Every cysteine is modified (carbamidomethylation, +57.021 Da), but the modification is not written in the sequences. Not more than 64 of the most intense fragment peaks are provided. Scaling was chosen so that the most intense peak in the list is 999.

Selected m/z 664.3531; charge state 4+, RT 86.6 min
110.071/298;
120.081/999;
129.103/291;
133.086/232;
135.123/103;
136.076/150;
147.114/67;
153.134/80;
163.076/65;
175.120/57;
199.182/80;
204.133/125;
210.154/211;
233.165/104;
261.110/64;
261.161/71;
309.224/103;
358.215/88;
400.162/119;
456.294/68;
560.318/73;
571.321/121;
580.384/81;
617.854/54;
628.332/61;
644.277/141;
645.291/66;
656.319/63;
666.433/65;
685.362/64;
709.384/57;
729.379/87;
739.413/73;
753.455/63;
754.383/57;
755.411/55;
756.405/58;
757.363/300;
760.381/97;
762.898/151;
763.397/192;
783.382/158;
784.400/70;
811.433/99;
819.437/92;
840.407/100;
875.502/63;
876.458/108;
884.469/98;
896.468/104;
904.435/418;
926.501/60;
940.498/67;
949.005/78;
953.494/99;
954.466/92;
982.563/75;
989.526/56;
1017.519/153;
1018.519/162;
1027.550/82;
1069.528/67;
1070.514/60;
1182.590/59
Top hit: FDHPFLFIIFEEHTQSPIFVGK[+6.0201] (confidence 45%); alternatively FDHPFLFIIFEEHTQSPLFVGK[+6.0201] (confidence 45%)
I/L variants: identical fragment masses.
Observed mass: 2653.383 Da
Explained peaks, taking the likeliest candidate: 120.081 F immonium | 904.435 b7 | 757.363 b6 | 110.071 H immonium | 210.154 y2 | 763.397 y13²⁺ iso1 | 1018.519 b8 iso1 | 1017.519 b8 | 762.898 y13²⁺ | 644.277 b5 | 400.162 b3 | 233.165 int FL-CO | 135.123 y1-H2O | 309.224 y3 | 819.437 y14²⁺ | 358.215 int PFL | 153.134 y1 | 982.563 y9 | 560.318 y10²⁺ | 261.161 int FL | 456.294 y4 | 940.498 y16-H2O²⁺ | 666.433 y6 | 753.455 y7 | 754.383 y13-NH3²⁺ | 989.526 a8

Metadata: The specimen is from Mus musculus. The study asks how the mitochondrial enzyme ACSF3 drives daily rhythms of protein lysine malonylation and hepatic metabolism. Livers from control shRNA and Acsf3 knockdown mice were collected around the clock, spiked with a common heavy SILAC liver reference, and malonylated peptides were enriched and quantified. Digested with trypsin. Mass spectrometer: Orbitrap Exploris 480. Fragmentation method: HCD.